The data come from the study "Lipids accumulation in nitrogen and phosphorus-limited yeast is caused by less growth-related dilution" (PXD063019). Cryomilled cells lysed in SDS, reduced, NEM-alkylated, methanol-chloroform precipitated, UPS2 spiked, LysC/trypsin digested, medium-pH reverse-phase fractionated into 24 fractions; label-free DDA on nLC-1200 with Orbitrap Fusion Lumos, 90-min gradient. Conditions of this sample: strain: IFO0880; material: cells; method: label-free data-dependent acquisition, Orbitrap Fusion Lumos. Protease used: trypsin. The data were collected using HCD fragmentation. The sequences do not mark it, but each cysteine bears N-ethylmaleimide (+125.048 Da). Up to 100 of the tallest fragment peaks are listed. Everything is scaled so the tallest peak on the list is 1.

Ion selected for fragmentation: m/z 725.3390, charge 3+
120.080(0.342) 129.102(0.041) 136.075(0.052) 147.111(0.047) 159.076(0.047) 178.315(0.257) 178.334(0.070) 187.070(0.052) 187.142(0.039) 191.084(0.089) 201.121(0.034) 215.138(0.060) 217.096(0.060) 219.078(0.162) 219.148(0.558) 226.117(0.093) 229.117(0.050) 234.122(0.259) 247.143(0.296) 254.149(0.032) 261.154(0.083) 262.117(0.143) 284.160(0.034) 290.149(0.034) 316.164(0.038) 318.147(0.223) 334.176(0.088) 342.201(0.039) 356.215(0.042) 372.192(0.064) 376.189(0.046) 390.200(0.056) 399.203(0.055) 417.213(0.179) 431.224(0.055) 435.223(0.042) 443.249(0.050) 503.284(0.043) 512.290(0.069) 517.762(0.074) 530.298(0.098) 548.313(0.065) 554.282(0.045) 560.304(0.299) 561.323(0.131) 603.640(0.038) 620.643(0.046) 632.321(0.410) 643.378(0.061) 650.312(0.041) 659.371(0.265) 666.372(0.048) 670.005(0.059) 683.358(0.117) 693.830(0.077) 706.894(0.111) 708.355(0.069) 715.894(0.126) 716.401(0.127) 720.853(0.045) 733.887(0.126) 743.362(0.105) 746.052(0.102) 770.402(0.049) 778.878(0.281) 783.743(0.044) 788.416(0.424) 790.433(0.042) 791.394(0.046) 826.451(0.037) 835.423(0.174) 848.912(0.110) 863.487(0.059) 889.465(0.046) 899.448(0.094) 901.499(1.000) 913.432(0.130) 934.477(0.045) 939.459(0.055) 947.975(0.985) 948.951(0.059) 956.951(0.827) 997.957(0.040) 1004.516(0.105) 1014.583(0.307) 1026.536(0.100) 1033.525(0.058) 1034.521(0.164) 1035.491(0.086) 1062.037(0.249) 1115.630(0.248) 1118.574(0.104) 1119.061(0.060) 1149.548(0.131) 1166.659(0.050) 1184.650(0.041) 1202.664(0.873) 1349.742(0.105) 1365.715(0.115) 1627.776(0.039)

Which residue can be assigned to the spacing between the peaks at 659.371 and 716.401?
The spacing of 57.030 matches glycine (G), whose residue mass is 57.021.

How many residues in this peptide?
Length: 18 residues.

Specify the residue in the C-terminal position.
Residue: lysine (K).

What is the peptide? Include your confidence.
NFSEDDTPLEYFGDQLRK - 0.99

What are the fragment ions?
| m/z | ion |
|---|---|
| 120.080 | imm(F) |
| 129.102 | y1-H2O |
| 136.075 | imm(Y) |
| 147.111 | y1 |
| 234.122 | a2 |
| 262.117 | b2 |
| 659.371 | y5 |
| 683.358 | y11²⁺ |
| 716.401 | y6 |
| 733.887 | y12²⁺ |
| 791.394 | y13²⁺ |
| 848.912 | y14²⁺ |
| 863.487 | y7 |
| 913.432 | y15²⁺ |
| 956.951 | y16²⁺ |
| 1026.536 | y8 |
| 1365.715 | y11 |

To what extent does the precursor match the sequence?
The calculated value is m/z 725.3394, and the resulting error is -0.6 ppm.

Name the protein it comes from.
DNA-directed RNA polymerase subunit beta (Rt10032_c01g0016, A0A511K6M5, Rhodotorula toruloides), residues 1002 to 1019; it is shared, with other genes numbering 2.